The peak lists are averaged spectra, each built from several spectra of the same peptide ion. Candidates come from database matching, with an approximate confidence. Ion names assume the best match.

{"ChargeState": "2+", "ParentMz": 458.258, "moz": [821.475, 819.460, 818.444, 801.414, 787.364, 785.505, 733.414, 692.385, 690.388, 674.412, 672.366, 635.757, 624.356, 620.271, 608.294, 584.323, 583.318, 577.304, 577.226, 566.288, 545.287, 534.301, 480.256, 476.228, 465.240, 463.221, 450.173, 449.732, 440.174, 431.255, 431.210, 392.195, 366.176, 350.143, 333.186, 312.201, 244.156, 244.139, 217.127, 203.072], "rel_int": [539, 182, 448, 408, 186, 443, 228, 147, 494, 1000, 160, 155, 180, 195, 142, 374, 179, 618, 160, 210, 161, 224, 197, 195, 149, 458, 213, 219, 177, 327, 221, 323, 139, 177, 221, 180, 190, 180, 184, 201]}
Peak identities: 333.186 = y2; 449.732 = parent-NH3++; 463.221 = y3-NH3; 480.256 = y3; 566.288 = b5-NH3; 577.304 = y4; 583.318 = b5; 690.388 = y5; 801.414 = y6-NH3; 818.444 = y6; 819.460 = y6 isotope
Candidate: PQLPFWK 99%
Calculated mass: 914.5014 Da; Intensity explained: 34%; Cleavages seen: 5 of 6; Residues whose order the peaks leave open: W6-K7

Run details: Organism(s): Zea mays. MS/MS fragmentation: CID.